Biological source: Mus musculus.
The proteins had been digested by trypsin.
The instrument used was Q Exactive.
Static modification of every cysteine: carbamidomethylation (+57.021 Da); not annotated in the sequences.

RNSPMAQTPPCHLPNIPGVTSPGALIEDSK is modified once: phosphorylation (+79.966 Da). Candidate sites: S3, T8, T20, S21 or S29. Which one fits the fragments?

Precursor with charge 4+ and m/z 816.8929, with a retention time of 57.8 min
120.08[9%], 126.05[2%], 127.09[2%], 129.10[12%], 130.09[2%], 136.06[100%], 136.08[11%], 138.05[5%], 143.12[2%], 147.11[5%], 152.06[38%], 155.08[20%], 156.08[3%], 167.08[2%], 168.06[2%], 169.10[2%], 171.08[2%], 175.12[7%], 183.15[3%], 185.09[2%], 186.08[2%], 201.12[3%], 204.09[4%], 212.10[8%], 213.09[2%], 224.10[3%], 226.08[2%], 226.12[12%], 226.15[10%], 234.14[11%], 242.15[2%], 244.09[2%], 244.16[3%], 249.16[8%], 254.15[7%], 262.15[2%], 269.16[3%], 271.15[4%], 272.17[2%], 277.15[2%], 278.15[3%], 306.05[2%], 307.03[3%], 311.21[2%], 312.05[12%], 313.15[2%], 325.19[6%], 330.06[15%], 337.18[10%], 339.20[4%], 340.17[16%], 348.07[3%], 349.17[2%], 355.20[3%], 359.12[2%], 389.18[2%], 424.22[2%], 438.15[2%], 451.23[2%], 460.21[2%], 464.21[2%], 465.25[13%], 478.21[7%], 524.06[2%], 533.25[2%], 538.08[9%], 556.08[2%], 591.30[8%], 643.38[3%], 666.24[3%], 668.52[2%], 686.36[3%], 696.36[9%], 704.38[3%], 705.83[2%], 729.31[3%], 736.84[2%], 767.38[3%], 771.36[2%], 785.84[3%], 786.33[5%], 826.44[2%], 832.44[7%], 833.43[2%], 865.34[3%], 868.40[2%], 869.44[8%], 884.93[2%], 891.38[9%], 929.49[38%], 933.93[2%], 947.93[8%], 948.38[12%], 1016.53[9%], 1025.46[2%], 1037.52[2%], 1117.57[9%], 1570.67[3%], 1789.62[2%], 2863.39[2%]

S3 carries the modification: RNS(ph)PMAQTPPCHLPNIPGVTSPGALIEDSK. Judged by b3 at 438.15, b5 at 666.24 and b7 at 865.34, the fit is to S3 and not to T8. Take b15(2+) at 891.38, b16(2+) at 947.93 and y11 at 1117.57: this evidence fits S3 and not T20. It is S3, and not S21, that fits b15(2+) at 891.38, y10 at 1016.53 and y11 at 1117.57.

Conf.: secure
Ion assignments:
  129.10 y1-H2O
  130.09 y1-NH3
  147.11 y1
  226.12 int. PGA
  234.14 y2
  242.15 int. GAL
  254.15 int. PGV
  271.15 b2
  313.15 int. SPGA
  325.19 int. LPN
  339.20 int. PGAL
  340.17 b3-H3PO4
  349.17 y3
  355.20 int. PGVT
  424.22 int. QTPP
  438.15 b3
  460.21 y4-H2O
  465.25 y9(2+)
  478.21 y4
  591.30 y5
  666.24 b5
  704.38 y6
  736.84 b13-H3PO4(2+)
  785.84 b13(2+)
  832.44 y8
  865.34 b7
  868.40 b8-H3PO4
  891.38 b15(2+)
  929.49 y9
  947.93 b16(2+)
  948.38 b8-H2O
  1016.53 y10
  1117.57 y11
  1570.67 b13